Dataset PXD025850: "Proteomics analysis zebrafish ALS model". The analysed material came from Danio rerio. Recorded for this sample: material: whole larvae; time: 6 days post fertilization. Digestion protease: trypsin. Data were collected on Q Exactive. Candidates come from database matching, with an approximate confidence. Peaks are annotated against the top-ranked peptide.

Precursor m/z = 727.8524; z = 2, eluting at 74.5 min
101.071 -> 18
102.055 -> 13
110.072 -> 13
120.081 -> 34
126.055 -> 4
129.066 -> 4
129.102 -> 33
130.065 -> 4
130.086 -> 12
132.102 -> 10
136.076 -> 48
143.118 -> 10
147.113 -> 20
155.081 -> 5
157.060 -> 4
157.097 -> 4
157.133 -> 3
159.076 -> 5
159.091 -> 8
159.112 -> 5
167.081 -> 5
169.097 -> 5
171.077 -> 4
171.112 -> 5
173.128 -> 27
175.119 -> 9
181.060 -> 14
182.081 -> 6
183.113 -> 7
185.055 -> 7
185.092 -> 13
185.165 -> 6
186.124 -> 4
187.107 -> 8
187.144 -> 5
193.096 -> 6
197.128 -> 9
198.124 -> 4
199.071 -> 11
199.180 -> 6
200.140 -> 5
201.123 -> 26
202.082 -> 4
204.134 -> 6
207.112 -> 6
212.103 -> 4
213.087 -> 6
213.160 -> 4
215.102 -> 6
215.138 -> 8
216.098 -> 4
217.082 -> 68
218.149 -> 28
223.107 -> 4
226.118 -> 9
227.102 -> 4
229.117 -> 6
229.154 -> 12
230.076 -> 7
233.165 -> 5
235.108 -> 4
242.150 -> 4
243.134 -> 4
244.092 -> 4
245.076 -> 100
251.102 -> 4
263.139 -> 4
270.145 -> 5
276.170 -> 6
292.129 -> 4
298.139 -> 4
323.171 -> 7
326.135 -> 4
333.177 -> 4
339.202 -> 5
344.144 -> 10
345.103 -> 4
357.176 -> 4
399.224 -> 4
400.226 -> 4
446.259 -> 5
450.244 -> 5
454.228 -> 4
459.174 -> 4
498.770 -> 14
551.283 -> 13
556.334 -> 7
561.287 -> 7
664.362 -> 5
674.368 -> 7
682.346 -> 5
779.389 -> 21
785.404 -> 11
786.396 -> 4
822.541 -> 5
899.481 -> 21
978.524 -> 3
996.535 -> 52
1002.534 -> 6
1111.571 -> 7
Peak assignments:
- 147.113: y1
- 218.149: y2
- 333.177: y3
- 446.259: y4
- 561.287: y5
- 674.368: y6
- 899.481: y8
- 450.244: y8 2+
- 996.535: y9
- 498.770: y9 2+
- 1111.571: y10
- 245.076: b2
- 344.144: b3
- 459.174: b4
- 129.102: y1-H2O
- 130.086: y1-NH3
- 200.140: y2-H2O
- 201.123: y2-NH3
- 785.404: y7-NH3
- 978.524: y9-H2O
- 326.135: b3-H2O
- 217.082: a2
- 323.171: int PPQ
- 339.202: int PQI
- 357.176: int QID
- 454.228: int PQID
- 551.283: int PPQID
- 664.362: int PPQIDL
- 101.071: imm(Q)
- 102.055: imm(E)
Proposed sequence: DEVDPPQIDLDAK - 99%
Mods: none
Formula: C62H99N15O25
Monoisotopic mass: 1453.6937 Da
Error: -2.3 ppm
Explained intensity: 50%
Cleavages seen: 10 of 12
Source protein: Titin isoform X1 (ttn.2, A0AC58GHF7)
Organism: Danio rerio
Neutral mass: 1453.690 Da
Residues whose order the peaks leave open: D1-E2, P6-Q7